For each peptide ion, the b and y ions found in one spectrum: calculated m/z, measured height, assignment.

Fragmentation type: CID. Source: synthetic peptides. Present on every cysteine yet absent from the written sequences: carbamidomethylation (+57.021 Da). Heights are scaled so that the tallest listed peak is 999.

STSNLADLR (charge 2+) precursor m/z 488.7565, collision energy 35
<peaks>
175.119(55) [y1],
189.087(223) [b2],
276.119(11) [b3],
288.203(473) [y2],
294.179(3) [y5++],
351.201(5) [y6++],
390.162(51) [b4],
394.717(201) [y7++],
403.230(356) [y3],
445.241(44) [y8++],
474.267(999) [y4],
503.246(326) [b5],
574.283(103) [b6],
587.351(180) [y5],
689.310(256) [b7],
701.394(171) [y6],
788.426(812) [y7],
802.394(51) [b8],
889.474(3) [y8]
</peaks>

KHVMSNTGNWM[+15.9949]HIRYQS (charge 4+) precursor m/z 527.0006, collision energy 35
<peaks>
166.095(12) [b4+++],
183.118(8) [b3++],
195.106(3) [b5+++],
233.120(4) [b6+++],
234.108(7) [y2],
266.161(30) [b2],
268.477(15) [y6+++],
277.140(6) [y4++],
292.155(21) [b5++],
349.176(30) [b6++],
365.230(56) [b3],
379.515(16) [y8+++],
397.172(23) [y3],
402.212(99) [y6++],
417.529(22) [y9+++],
428.211(21) [b8++],
436.536(21) [y10+++],
470.219(63) [y11+++],
480.548(69) [b12+++],
485.232(55) [b9++],
496.270(127) [b4],
508.233(113) [y12+++],
518.243(999) [b13+++],
537.244(9) [y13+++],
553.273(82) [y4],
570.277(32) [b14+++],
578.272(45) [b10++],
583.302(26) [b5],
613.947(133) [y15+++],
624.631(43) [b15+++],
651.790(68) [b11++],
654.301(234) [y10++],
659.633(142) [y16+++],
666.357(138) [y5],
667.317(141) [b16+++],
697.345(252) [b6],
704.825(15) [y11++],
720.319(18) [b12++],
761.846(21) [y12++],
776.861(11) [b13++],
798.393(23) [b7],
803.416(113) [y6],
805.362(14) [y13++],
855.414(6) [b8],
870.883(5) [y14++],
920.417(1) [y15++],
936.443(5) [b15++],
950.451(7) [y7],
969.457(2) [b9],
1000.473(1) [b16++],
1136.531(1) [y8],
1155.536(1) [b10],
1302.572(1) [b11],
1307.595(1) [y10]
</peaks>

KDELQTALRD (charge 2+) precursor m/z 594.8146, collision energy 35
<peaks>
244.129(108) [b2],
288.161(3) [y5++],
290.146(99) [y2],
307.661(2) [b5++],
352.190(1) [y6++],
358.185(32) [b6++],
373.172(54) [b3],
403.230(136) [y3],
450.245(36) [b8++],
473.254(8) [y8++],
474.267(238) [y4],
486.256(90) [b4],
528.296(480) [b9++],
530.767(3) [y9++],
575.315(597) [y5],
614.314(61) [b5],
703.373(590) [y6],
715.362(40) [b6],
786.399(68) [b7],
816.457(433) [y7],
899.483(104) [b8],
945.500(531) [y8],
1055.584(1) [b9],
1060.527(999) [y9]
</peaks>

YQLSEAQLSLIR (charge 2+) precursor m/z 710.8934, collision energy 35
<peaks>
288.203(118) [y2],
292.129(549) [b2],
365.235(1) [y6++],
401.287(236) [y3],
405.213(226) [b3],
465.274(2) [y8++],
488.319(446) [y4],
492.245(55) [b4],
565.332(50) [y10++],
601.403(227) [y5],
621.288(103) [b5],
629.362(40) [y11++],
692.325(141) [b6],
729.462(240) [y6],
800.499(399) [y7],
820.384(97) [b7],
929.541(228) [y8],
933.468(190) [b8],
1016.573(735) [y9],
1020.500(111) [b9],
1129.658(999) [y10],
1133.584(68) [b10],
1246.668(117) [b11],
1257.716(5) [y11]
</peaks>